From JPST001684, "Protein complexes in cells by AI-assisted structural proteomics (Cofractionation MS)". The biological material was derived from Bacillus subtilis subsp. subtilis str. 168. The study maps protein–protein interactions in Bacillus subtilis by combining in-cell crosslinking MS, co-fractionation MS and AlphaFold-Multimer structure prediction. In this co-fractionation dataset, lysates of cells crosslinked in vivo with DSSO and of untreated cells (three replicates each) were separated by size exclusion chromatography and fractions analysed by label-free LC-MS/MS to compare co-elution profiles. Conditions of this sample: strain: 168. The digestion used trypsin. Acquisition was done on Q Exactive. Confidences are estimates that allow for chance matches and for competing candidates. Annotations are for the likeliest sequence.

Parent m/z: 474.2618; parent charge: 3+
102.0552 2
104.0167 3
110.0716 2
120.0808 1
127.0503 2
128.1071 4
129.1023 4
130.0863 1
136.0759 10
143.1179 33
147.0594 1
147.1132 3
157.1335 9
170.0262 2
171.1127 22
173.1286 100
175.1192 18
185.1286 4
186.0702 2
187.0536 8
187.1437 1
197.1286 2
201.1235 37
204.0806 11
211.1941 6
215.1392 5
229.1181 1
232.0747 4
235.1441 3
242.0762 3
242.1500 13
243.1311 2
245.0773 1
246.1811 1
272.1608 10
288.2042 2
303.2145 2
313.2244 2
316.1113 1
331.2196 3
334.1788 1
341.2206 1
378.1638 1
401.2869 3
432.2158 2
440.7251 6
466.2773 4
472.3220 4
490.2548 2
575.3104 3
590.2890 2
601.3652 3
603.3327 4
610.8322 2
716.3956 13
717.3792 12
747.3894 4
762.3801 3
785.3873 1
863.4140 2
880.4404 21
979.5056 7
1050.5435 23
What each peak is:
- 175.1192: y1
- 303.2145: y2
- 466.2773: y3
- 603.3327: y4
- 717.3792: y5
- 880.4404: y6
- 440.7251: y6²⁺
- 979.5056: y7
- 490.2548: y7²⁺
- 1050.5435: y8
- 575.3104: y9²⁺
- 610.8322: y10²⁺
- 201.1235: b2
- 272.1608: b3
- 863.4140: y6-NH3
- 432.2158: y6-NH3²⁺
- 173.1286: a2
- 143.1179: AV-CO internal
- 157.1335: LA-CO internal
- 171.1127: AV internal
- 185.1286: LA internal
- 242.1500: AVA internal
- 334.1788: AVY internal
- 341.2206: AVAV internal
- 110.0716: imm H
- 136.0759: imm Y
Best candidate: SLAVAVYNHYKR 0.99
Modifications: none
Formula: C65H101N19O17
Calculated monoisotopic mass: 1419.7623 Da
Mass error: +0.9 ppm
Matched intensity: 75%
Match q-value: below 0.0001
Measured neutral mass: 1419.764 Da
Order not fixed by the main ion series: S1-L2